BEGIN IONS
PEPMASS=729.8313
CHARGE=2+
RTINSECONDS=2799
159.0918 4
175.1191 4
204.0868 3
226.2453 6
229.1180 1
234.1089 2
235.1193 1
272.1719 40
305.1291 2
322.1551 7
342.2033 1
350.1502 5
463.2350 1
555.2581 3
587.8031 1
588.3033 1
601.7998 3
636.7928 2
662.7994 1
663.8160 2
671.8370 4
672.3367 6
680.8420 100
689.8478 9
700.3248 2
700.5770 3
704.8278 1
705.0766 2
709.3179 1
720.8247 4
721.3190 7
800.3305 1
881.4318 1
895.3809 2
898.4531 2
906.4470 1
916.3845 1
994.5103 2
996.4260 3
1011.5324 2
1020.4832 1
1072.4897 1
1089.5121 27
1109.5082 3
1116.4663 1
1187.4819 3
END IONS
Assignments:
159.0918,W immonium
175.1191,y(1)
272.1719,y(2)
322.1551,a(2)
350.1502,b(2)
463.2350,b(3)
555.2581,y(9)^2+
587.8031,y(10)-98^2+
588.3033,y(10)-98^2+ iso1
636.7928,y(10)^2+
680.8420,precursor-98^2+
709.3179,y(5)
720.8247,precursor-18^2+
721.3190,precursor-17^2+
895.3809,y(7)
898.4531,y(8)-98
906.4470,b(7)
996.4260,y(8)
1011.5324,y(9)-98
1020.4832,b(8)
1089.5121,b(9)-98
1109.5082,y(9)
1187.4819,b(9)
Sequences that fit:
1. WYLTGERNS[Phospho]PR (prob. 0.99)
Mods: phosphorylation on S9 | Calculated monoisotopic mass: 1457.6453 Da | Stretches of unproven order: G5-E6

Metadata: The sample was prepared from Arabidopsis thaliana. Experimental condition: strain: Col-0; genotype: wild type; material: shoot; treatment: abscisic acid (ABA); dose: 50 µM; time: 90 min; extract: phosphopeptide enrichment (HAMMOC). Peptides were produced with trypsin as the protease. The instrument in this experiment was Q Exactive; ions were fragmented by HCD.